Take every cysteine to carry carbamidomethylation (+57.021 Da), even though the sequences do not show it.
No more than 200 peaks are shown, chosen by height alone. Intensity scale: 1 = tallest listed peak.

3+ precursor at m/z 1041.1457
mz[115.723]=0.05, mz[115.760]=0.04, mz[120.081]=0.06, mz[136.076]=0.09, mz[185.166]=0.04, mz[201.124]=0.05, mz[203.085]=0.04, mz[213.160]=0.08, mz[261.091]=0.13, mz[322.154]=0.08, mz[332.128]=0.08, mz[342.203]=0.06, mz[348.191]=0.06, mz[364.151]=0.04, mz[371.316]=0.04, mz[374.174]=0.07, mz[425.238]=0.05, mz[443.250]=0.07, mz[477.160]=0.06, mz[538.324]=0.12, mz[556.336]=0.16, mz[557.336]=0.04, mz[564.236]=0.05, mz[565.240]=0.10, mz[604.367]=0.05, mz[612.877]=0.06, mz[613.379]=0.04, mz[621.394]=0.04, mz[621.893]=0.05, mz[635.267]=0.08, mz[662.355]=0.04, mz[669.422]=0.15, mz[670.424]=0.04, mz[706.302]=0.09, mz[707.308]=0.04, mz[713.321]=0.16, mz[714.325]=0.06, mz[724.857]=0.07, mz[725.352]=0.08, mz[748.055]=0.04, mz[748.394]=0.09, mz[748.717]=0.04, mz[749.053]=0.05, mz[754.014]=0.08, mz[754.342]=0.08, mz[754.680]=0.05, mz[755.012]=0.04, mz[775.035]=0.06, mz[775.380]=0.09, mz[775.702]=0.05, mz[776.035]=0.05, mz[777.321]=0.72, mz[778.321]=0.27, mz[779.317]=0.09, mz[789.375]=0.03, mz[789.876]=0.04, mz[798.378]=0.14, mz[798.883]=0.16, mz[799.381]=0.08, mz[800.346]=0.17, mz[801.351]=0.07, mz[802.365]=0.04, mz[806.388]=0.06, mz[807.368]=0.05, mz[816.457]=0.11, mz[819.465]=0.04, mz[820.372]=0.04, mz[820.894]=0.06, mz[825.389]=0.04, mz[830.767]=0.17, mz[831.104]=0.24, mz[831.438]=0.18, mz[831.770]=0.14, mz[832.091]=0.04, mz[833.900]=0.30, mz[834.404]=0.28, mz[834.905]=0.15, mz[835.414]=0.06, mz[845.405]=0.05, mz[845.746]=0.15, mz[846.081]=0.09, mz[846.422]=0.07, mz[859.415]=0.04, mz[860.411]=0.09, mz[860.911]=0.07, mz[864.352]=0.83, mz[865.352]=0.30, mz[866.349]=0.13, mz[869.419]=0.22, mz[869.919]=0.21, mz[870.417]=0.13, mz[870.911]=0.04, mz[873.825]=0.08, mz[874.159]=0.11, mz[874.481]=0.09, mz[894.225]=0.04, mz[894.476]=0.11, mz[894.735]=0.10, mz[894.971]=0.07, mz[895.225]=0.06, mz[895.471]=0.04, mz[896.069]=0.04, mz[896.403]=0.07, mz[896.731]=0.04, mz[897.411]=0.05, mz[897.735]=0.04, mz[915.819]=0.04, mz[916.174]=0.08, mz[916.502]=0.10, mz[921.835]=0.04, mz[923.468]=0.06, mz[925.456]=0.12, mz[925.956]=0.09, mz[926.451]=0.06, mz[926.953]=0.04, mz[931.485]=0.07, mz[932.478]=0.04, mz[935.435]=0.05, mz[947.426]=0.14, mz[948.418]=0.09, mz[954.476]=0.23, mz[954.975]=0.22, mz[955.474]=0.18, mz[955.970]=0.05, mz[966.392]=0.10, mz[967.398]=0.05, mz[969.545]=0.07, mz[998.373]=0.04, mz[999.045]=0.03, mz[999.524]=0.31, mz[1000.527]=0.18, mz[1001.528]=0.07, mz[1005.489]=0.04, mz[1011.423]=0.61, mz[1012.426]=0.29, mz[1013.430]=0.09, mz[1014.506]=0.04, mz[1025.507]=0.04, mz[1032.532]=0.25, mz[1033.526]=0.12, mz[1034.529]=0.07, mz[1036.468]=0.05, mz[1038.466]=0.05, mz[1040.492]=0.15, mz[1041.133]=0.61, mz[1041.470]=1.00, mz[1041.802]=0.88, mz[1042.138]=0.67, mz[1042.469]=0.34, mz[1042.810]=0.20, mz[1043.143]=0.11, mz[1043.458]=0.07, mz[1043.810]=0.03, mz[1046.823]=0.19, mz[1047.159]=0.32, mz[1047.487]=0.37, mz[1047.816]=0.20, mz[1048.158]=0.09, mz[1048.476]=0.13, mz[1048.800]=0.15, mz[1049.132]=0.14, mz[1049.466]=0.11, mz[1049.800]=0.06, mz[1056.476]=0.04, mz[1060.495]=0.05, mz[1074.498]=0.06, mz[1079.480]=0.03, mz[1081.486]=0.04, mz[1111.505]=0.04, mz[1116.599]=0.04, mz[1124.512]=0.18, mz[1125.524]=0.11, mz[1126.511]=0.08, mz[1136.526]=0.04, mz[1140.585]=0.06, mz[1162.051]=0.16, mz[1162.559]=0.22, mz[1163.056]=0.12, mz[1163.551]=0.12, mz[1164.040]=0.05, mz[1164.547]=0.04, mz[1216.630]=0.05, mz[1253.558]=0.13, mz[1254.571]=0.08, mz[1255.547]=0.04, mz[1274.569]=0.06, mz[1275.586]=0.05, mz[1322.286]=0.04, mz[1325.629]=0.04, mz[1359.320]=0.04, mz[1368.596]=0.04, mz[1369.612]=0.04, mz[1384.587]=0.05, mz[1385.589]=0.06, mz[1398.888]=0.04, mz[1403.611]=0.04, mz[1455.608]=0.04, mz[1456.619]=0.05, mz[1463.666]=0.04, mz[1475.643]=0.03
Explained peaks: 322.154 [y2], 565.240 [y4], 777.321 [y6], 864.352 [y7], 1011.423 [y8], 1124.512 [y9], 1253.558 [y10], 1384.587 [y11], 1455.608 [y12], 213.160 [b2], 342.203 [b3], 443.250 [b4], 556.336 [b5], 669.422 [b6], 816.457 [b7], 931.485 [b8], 1032.532 [b9], 1216.630 [b11], 332.128 [y5-NH3^2], 713.321 [y6-CH4SO], 947.426 [y8-CH4SO], 425.238 [b4-H2O], 538.324 [b5-H2O], 1014.506 [b9-H2O], 185.166 [a2], 348.191 [int. LFS], 364.151 [int. YEA], 374.174 [int. MEL], 635.267 [int. PSSYEA], 120.081 [immonium F], 136.076 [immonium Y], 557.336 [b5 13C], 670.424 [b6 13C], 714.325 [y6-CH4SO 13C], 778.321 [y6 13C], 865.352 [y7 13C], 866.349 [y7 13C2], 1012.426 [y8 13C], 1013.430 [y8 13C2], 1033.526 [b9 13C], 1034.529 [b9 13C2], 1125.524 [y9 13C], 1254.571 [y10 13C], 1385.589 [y11 13C], 1456.619 [y12 13C]
What it could be:
#1 VIETLLM[+15.9949]DTPSSYEAAMELFSPDQDM[+15.9949]R, probability 99%
PTMs: oxidation on M7 and oxidation on M26
Molecular formula: C133H209N31O49S3
Mass error: +5.6 ppm
Cleavages seen: 18 of 26
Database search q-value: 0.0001
Source protein: Uteroglobin (SCGB1A1, P11684)
Observed mass: 3120.415 Da
Residues the ladder does not order: V1-I2, P10-S11, S12-A15, P22-D23, Q24-D25, M26-R27

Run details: Species of origin: Homo sapiens. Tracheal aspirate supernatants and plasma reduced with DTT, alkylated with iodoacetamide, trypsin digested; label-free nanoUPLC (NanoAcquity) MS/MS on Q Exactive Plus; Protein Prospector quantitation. Experimental condition: material: tracheal aspirate; clinical group: intubated premature infant with lung injury. Peptides were generated by digestion with trypsin. MS/MS fragmentation: HCD.